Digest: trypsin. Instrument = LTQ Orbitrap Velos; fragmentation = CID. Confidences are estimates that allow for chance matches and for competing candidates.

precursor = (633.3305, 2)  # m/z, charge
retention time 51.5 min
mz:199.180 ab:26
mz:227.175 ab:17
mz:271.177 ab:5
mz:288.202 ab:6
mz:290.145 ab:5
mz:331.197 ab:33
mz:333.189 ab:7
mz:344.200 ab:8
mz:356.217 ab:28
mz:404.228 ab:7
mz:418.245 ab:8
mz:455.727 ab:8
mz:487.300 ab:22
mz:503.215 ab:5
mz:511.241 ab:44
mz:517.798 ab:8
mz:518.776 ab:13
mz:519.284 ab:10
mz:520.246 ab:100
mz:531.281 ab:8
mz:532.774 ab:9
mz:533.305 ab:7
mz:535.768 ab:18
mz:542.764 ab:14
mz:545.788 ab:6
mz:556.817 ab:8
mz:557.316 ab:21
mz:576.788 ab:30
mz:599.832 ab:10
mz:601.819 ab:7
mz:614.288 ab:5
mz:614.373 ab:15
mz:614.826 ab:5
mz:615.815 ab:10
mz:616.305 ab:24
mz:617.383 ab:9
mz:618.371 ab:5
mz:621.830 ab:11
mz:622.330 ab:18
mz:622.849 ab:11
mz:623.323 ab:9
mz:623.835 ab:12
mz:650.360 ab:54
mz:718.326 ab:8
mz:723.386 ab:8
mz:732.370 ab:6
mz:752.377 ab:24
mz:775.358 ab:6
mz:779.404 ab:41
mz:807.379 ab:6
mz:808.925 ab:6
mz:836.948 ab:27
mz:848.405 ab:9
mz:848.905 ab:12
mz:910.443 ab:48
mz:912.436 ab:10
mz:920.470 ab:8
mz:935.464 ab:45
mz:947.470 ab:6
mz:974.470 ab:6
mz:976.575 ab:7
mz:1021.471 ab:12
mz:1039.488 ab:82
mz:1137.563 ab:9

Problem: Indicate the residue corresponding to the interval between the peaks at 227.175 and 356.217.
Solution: The spacing of 129.042 matches glutamine (Q) with deamidation, whose residue mass is 129.043.

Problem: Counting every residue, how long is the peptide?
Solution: Peptide length = 10 residues.

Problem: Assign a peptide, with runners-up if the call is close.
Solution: LIQ[+0.9840]MEYRPSK, almost certain

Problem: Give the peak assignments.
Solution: y8++ at 520.25 | y8 at 1039.49 | y5 at 650.36 | y7 at 910.44 | b7 at 935.46 | y8-H2O++ at 511.24 | y6 at 779.40 | y3 at 331.20 | y9++ at 576.79 | b3 at 356.22 | a2 at 199.18 | b5 at 616.31 | y4 at 487.30 | b2 at 227.18 | y8-H2O at 1021.47 | y7++ at 455.73 | int. IQ[+0.9840]ME at 503.22

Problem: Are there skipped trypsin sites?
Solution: None present.

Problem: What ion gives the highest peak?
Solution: Peak m/z 520.246 -> y8++: the last 8 residues (QMEYRPSK), charge 2+.